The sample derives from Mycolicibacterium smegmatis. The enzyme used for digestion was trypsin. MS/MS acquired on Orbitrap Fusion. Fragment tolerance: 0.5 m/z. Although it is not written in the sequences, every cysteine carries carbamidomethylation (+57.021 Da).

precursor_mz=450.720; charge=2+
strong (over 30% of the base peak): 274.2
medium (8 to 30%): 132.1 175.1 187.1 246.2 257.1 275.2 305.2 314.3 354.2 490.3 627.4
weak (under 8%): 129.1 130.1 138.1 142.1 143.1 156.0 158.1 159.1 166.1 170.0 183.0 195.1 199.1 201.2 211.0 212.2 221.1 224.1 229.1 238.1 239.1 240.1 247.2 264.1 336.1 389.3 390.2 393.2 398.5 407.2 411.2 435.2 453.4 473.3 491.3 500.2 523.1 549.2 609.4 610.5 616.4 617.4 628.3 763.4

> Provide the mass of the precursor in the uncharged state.
Multiplying (m/z − 1.00728) by 2 gives a neutral mass of 899.425 Da.

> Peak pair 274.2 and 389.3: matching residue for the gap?
The residue mass of aspartate (D) is 115.0, which matches the gap of 115.1.

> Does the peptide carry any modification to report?
No, nothing to report.

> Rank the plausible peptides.
SWHTDVR - confident

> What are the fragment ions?
y1-NH3 158.1 | immonium W 159.1 | y1 175.1 | a2 246.2 | y2 274.2 | y5-H2O++ or b5-H2O++ 305.2 | y5++ or b5++ 314.3 | y3 389.3 | y3 isotope 390.2 | b3-H2O 393.2 | y6++ 407.2 | b3 411.2 | y4 490.3 | y4 isotope 491.3 | y5 627.4 | y5 isotope 628.3

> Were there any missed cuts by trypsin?
Zero.